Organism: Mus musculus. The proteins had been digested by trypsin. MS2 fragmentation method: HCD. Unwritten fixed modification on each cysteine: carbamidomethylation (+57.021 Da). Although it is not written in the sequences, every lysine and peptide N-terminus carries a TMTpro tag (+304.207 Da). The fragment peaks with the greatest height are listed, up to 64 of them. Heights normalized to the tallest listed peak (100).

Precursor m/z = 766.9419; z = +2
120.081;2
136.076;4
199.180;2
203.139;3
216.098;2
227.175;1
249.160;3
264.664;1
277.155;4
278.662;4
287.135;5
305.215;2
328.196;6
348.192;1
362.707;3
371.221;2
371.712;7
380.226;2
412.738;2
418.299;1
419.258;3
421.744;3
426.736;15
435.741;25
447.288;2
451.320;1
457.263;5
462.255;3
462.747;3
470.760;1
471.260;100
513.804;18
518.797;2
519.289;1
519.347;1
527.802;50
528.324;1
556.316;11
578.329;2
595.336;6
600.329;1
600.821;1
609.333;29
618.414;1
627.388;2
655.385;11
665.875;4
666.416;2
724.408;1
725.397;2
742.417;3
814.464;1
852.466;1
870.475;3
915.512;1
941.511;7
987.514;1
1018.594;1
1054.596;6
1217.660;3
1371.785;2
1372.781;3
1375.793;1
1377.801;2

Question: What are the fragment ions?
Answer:
  136.076 immonium Y
  199.180 LL-CO internal
  203.139 y2
  216.098 SQ internal
  227.175 LL internal
  249.160 IY-CO internal
  277.155 IY internal
  287.135 SQA internal
  305.215 cleaved tag
  348.192 AIY internal
  419.258 b1
  426.736 b5-H2O++
  435.741 b5++
  462.255 b6-H2O++
  462.747 b6-NH3++
  471.260 b6++
  518.797 b7-H2O++
  519.289 b7-NH3++
  527.802 b7++
  528.324 a2
  556.316 b2
  600.329 b8-H2O++
  600.821 b8-NH3++
  609.333 b8++
  627.388 a3
  655.385 b3
  665.875 b9++
  724.408 b4-H2O
  725.397 b4-NH3
  742.417 b4
  852.466 b5-H2O
  870.475 b5
  941.511 b6
  1054.596 b7
  1217.660 b8

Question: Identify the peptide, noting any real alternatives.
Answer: NHVSQAIYLLA
Match probability: 99%

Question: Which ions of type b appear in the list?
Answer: b1, b2, b3, b4, b5, b6, b7, b8 and b9.